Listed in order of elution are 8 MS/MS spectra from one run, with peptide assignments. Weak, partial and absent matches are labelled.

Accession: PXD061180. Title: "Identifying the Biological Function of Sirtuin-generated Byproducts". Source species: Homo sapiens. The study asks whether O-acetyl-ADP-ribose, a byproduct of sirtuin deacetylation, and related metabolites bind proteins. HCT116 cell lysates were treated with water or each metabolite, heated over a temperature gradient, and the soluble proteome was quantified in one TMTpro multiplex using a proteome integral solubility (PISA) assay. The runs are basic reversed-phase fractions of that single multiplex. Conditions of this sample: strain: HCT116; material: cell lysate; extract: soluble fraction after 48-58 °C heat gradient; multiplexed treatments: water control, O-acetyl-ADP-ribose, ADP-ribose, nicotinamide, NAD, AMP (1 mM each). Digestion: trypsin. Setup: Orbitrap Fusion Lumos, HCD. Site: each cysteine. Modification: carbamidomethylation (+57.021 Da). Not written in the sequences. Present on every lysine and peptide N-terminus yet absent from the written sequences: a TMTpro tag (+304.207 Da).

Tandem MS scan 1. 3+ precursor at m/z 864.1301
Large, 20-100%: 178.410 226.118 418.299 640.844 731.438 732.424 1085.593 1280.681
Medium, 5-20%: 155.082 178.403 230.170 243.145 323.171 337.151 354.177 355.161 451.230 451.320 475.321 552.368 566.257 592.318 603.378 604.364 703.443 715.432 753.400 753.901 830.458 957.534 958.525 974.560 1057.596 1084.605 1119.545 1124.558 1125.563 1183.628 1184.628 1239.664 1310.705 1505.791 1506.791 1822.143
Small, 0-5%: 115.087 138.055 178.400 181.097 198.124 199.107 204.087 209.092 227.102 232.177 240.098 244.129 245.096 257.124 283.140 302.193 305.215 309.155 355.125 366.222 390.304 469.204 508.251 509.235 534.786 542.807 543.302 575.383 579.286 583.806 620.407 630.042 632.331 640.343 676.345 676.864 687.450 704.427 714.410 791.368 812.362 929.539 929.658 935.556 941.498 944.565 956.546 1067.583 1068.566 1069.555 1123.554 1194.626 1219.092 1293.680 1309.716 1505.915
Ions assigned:
| m/z | ion |
|---|---|
| 640.844 | y8++ |
| 731.438 | b4 |
| 1280.681 | y8 |
| 1085.593 | b7 |
| 226.118 | int QP |
| 418.299 | b1 |
| 957.534 | b6 |
| 715.432 | y3 |
| 552.368 | y2 |
| 354.177 | int QQP |
| 958.525 | y5 |
| 753.901 | y11++ isotope |
| 1310.705 | b10 |
| 451.320 | y1 |
| 830.458 | y4 |
| 603.378 | b3 |
| 1184.628 | y7 isotope |
| 1183.628 | y7 |
| 592.318 | y7++ |
| 1506.791 | y11 isotope |
| 753.400 | y11++ |
| 355.161 | int QPQ(deam) |
| 323.171 | int PPQ |
| 566.257 | int PPQQD |
| 155.082 | int PG |
| 1505.791 | y11 |
| 703.443 | a4 |
| 1057.596 | a7 |
| 451.230 | int PPQQ |
| 1239.664 | b9 |
| 475.321 | b2 |
| 1293.680 | b10-NH3 |
| 198.124 | int QP-CO |
| 227.102 | int PQ(deam) |
| 305.215 | whole tag |
| 632.331 | y8-NH3++ |
| 534.786 | y6-H2O++ |
| 929.539 | a6 |
| 1069.555 | y6-NH3 |
| 941.498 | y5-NH3 |
| 257.124 | int QQ |
| 390.304 | a1 |
| 1068.566 | b7-NH3 |
| 714.410 | b4-NH3 |
| 575.383 | a3 |
| 1067.583 | b7-H2O |
| 509.235 | int PQ(deam)QPG |
| 469.204 | int PQQD |
| 199.107 | int PQ(deam)-CO |
| 283.140 | int QPG |
| 583.806 | y7-NH3++ |
Call: IGQQPQ(deam)QPGAPPQQDYTK
P(correct): 65%
Runners-up: IGQQPQQ(deam)PGAPPQQDYTK (30%)
The site of the modification is ambiguous.
Protein match: Far upstream element-binding protein 2 (KHSRP, Q92945)

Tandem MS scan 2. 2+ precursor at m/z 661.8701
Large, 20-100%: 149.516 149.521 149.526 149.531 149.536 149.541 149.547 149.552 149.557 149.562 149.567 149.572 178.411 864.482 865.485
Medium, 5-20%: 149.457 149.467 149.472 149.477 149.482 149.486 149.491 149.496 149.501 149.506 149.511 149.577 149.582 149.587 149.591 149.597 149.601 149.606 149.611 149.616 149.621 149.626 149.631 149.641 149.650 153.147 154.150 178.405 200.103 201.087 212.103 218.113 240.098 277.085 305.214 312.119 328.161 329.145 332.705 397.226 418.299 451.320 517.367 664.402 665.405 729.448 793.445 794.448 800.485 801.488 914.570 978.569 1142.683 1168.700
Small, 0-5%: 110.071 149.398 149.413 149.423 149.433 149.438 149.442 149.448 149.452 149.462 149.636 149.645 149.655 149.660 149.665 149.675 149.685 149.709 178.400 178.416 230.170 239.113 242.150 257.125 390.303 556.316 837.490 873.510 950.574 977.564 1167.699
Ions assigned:
| m/z | ion |
|---|---|
| 864.482 | b5 |
| 517.367 | b2 |
| 418.299 | b1 |
| 200.103 | y2-H2O |
| 201.087 | y2-NH3 |
| 793.445 | b4 |
| 328.161 | y3-H2O |
| 218.113 | y2 |
| 329.145 | y3-NH3 |
| 800.485 | b5-CH4SO |
| 305.214 | whole tag |
| 729.448 | b4-CH4SO |
| 664.402 | b3 |
| 977.564 | b6 |
| 390.303 | a1 |
Call: IVM(ox)EAIQQA
P(correct): 90%
Theoretical neutral mass: 1321.7236 Da | Mass error: +1.5 ppm | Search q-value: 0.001 | Protein match: Polyribonucleotide nucleotidyltransferase 1, mitochondrial (PNPT1, Q8TCS8) | Peptide ends: one end was not made by the enzyme

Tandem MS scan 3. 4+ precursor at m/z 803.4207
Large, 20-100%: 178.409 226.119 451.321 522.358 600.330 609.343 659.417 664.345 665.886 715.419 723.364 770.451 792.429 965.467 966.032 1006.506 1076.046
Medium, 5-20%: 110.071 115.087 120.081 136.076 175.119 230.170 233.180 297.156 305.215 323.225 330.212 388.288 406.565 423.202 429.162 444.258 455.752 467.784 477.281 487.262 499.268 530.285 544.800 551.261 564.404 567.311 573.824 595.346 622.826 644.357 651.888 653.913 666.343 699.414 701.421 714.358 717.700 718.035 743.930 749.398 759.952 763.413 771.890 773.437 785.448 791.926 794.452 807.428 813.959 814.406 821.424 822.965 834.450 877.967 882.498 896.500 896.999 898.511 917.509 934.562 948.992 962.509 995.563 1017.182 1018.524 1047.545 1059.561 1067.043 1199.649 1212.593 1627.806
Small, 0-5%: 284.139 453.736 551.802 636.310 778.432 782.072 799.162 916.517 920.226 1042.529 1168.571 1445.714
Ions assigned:
| m/z | ion |
|---|---|
| 792.429 | b9++ |
| 600.330 | y7++ |
| 1006.506 | b13++ |
| 451.321 | y1 |
| 522.358 | y2 |
| 965.467 | b7 |
| 770.451 | y4-NH3 |
| 659.417 | y3 |
| 821.424 | y15+++ |
| 330.212 | y3++ |
| 110.071 | Imm-H |
| 814.406 | y11++ |
| 749.398 | b5 |
| 305.215 | whole tag |
| 1199.649 | y7 |
| 429.162 | int PSED |
| 948.992 | b12++ |
| 898.511 | y5-H2O |
| 1627.806 | y11 |
| 1212.593 | b16++ |
| 916.517 | y5 |
| 799.162 | parent-NH3++++ |
| 551.802 | y6++ |
| 636.310 | b4 |
Call: CGGGLTDWKPSEDPWEQHAK
P(correct): 99%
Theoretical neutral mass: 3209.6386 Da | Mass error: +4.7 ppm | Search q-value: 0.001 | Protein match: E3 ubiquitin-protein ligase XIAP (XIAP, P98170) | Peptide ends: one end was not made by the enzyme

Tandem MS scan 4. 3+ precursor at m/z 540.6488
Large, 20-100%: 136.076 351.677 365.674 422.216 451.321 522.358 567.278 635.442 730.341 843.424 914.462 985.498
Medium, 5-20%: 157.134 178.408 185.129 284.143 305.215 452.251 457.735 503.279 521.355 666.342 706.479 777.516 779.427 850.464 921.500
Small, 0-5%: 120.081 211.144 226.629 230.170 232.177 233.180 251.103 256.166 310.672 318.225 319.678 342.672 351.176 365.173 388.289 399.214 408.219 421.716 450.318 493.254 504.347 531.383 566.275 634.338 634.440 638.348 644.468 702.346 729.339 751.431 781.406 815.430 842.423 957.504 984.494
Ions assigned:
| m/z | ion |
|---|---|
| 522.358 | y2 |
| 730.341 | b3 |
| 451.321 | y1 |
| 567.278 | b2 |
| 843.424 | b4 |
| 985.498 | b6 |
| 136.076 | Imm-Y |
| 635.442 | y3 |
| 914.462 | b5 |
| 706.479 | y4 |
| 157.134 | int LA-CO |
| 777.516 | y5 |
| 921.500 | b6-CH4SO |
| 850.464 | b5-CH4SO |
| 779.427 | b4-CH4SO |
| 666.342 | b3-CH4SO |
| 452.251 | b1 |
| 503.279 | b2-CH4SO |
| 185.129 | int LA |
| 305.215 | whole tag |
| 702.346 | a3 |
| 815.430 | a4 |
| 256.166 | int LAA |
| 318.225 | y3++ |
| 957.504 | a6 |
| 504.347 | y2-H2O |
Call: M(ox)DYLAALAK
P(correct): 99%
Theoretical neutral mass: 1618.9250 Da | Mass error: -0.2 ppm | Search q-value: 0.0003 | Protein match: Proteasome subunit beta type-2 (PSMB2, P49721) | Peptide ends: one end was not made by the enzyme

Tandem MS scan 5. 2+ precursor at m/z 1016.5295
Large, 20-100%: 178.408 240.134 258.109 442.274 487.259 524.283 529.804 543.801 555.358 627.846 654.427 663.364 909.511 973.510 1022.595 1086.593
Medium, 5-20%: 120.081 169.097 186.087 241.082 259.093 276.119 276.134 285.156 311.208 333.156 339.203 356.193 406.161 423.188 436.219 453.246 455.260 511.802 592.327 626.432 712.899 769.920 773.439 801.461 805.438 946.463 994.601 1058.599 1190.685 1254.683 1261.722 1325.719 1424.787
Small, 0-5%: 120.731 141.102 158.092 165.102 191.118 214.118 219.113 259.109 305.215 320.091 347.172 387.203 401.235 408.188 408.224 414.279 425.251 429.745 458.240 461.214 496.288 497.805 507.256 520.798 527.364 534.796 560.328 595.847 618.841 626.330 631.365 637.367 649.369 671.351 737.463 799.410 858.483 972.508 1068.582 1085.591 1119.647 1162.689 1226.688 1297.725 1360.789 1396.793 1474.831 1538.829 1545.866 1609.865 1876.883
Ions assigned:
| m/z | ion |
|---|---|
| 1086.593 | b7 |
| 973.510 | b6 |
| 1022.595 | b7-CH4SO |
| 909.511 | b6-CH4SO |
| 627.846 | b9++ |
| 240.134 | int PAA |
| 654.427 | b3 |
| 663.364 | b10++ |
| 258.109 | y2-H2O |
| 442.274 | b1 |
| 555.358 | b2 |
| 524.283 | int PAAVNA |
| 259.093 | y2-NH3 |
| 805.438 | b13++ |
| 120.081 | Imm-F |
| 276.134 | int FQ |
| 1058.599 | a7 |
| 592.327 | b8++ |
| 1325.719 | b10 |
| 453.246 | int PAAVN |
| 276.119 | y2 |
| 1254.683 | b9 |
| 339.203 | int PAAV |
| 285.156 | int AVN |
| 801.461 | b4 |
| 169.097 | int PA |
| 333.156 | int NAF |
| 1261.722 | b10-CH4SO |
| 1190.685 | b9-CH4SO |
| 769.920 | b12++ |
| 1424.787 | b11 |
| 423.188 | y3 |
| 626.432 | a3 |
| 356.193 | int AAVN |
| 406.161 | y3-NH3 |
| 712.899 | b11++ |
| 946.463 | y9 |
| 186.087 | int NA |
| 414.279 | a1 |
| 737.463 | b4-CH4SO |
| 1474.831 | b12-CH4SO |
| 1538.829 | b12 |
| 1360.789 | b11-CH4SO |
| 191.118 | int AF-CO |
| 618.841 | b9-H2O++ |
| 214.118 | int VN |
| 158.092 | int NA-CO |
| 1545.866 | b13-CH4SO |
| 858.483 | b5 |
| 141.102 | int PA-CO |
| 527.364 | a2 |
| 1609.865 | b13 |
| 1297.725 | a10 |
| 347.172 | int AFQ |
| 305.215 | whole tag |
| 1396.793 | a11 |
| 1226.688 | a9 |
| 1068.582 | b7-H2O |
| 320.091 | int M(ox)GD |
| 219.113 | int AF |
| 1119.647 | b8-CH4SO |
| 461.214 | int NAFQ |
Call: HLVM(ox)GDIPAAVNAFQE
P(correct): 99%
Theoretical neutral mass: 2031.0420 Da | Mass error: +1.2 ppm | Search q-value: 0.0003 | Protein match: Nuclear autoantigenic sperm protein (NASP, P49321) | Peptide ends: one end was not made by the enzyme

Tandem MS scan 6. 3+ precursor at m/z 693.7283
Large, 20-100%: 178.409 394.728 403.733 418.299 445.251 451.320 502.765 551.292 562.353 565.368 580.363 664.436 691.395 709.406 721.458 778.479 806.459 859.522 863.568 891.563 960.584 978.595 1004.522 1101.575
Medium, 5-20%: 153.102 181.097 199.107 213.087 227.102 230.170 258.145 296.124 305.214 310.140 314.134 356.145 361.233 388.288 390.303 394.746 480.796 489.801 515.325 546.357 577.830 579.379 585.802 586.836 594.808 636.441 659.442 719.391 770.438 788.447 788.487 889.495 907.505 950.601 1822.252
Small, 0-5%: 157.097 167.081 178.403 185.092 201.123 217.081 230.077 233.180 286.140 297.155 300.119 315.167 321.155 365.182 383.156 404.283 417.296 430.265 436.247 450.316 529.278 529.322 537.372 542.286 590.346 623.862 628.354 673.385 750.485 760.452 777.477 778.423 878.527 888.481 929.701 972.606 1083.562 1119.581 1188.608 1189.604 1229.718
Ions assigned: nothing assigned
Call: unassigned

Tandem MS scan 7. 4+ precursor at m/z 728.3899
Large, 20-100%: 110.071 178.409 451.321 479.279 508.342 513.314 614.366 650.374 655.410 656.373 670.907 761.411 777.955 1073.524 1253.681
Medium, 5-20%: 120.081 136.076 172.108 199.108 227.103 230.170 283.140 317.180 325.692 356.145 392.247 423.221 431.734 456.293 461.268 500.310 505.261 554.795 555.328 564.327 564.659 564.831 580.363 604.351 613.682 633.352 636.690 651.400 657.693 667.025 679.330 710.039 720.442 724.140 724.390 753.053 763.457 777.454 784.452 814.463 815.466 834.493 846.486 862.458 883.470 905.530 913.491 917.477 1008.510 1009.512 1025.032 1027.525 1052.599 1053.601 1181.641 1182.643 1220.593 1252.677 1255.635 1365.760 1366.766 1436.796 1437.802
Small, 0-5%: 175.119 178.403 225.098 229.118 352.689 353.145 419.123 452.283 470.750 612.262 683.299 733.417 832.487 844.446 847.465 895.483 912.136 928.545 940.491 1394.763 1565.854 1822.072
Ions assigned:
| m/z | ion |
|---|---|
| 479.279 | b2 |
| 110.071 | Imm-H |
| 513.314 | y5 |
| 761.411 | b5 |
| 1253.681 | y12 isotope |
| 650.374 | y6 |
| 633.352 | b4 |
| 862.458 | b6 |
| 1252.677 | y12 |
| 1366.766 | y13 isotope |
| 120.081 | Imm-F |
| 461.268 | b2-H2O |
| 834.493 | y8 |
| 1182.643 | y11 isotope |
| 1181.641 | y11 |
| 456.293 | y4 |
| 1053.601 | y10 isotope |
| 1437.802 | y14 isotope |
| 763.457 | y7 |
| 905.530 | y9 |
| 1052.599 | y10 |
| 325.692 | y6++ |
| 356.145 | int PEE |
| 1365.760 | y13 |
| 283.140 | int PGQ |
| 1436.796 | y14 |
| 392.247 | b1 |
| 317.180 | y6-NH3++ |
| 612.262 | int PEEGAQ |
| 733.417 | a5 |
| 844.446 | b6-H2O |
| 175.119 | y1 |
Call: SSPGQTPEEGAQALAEFAALHGPALR via the M+1 peak
P(correct): 70%
Runners-up: SSPGQTPEEGAQ(deam)ALAEFAALHGPALR (20%)
Deamidation and a 13C precursor both add about 1 Da.
Protein match: Tubulin--tyrosine ligase-like protein 12 (TTLL12, Q14166)

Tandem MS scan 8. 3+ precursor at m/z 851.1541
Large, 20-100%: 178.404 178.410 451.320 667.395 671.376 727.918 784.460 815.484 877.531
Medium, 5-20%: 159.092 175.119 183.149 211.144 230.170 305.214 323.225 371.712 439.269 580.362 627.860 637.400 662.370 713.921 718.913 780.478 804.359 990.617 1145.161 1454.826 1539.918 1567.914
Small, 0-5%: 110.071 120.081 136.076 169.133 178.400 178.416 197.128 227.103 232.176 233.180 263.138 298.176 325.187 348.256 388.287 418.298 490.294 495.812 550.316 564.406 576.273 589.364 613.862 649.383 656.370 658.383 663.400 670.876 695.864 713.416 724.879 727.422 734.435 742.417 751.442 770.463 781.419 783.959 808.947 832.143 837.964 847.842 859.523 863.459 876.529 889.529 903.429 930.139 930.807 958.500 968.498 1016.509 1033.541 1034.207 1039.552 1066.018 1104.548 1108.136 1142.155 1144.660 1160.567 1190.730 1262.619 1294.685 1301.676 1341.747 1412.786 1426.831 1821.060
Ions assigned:
| m/z | ion |
|---|---|
| 877.531 | y5 |
| 451.320 | y1 |
| 667.395 | y3 |
| 439.269 | y5++ |
| 305.214 | whole tag |
| 580.362 | y2 |
| 780.478 | y4 |
| 990.617 | y6 |
| 724.879 | b10++ |
| 837.964 | b12++ |
| 781.419 | b11++ |
| 1190.730 | y8 |
| 298.176 | int PLS |
| 495.812 | y6++ |
| 649.383 | y3-H2O |
| 859.523 | y5-H2O |
Call: CRP(ox)DQLTGLSLLPLSEK
P(correct): 65%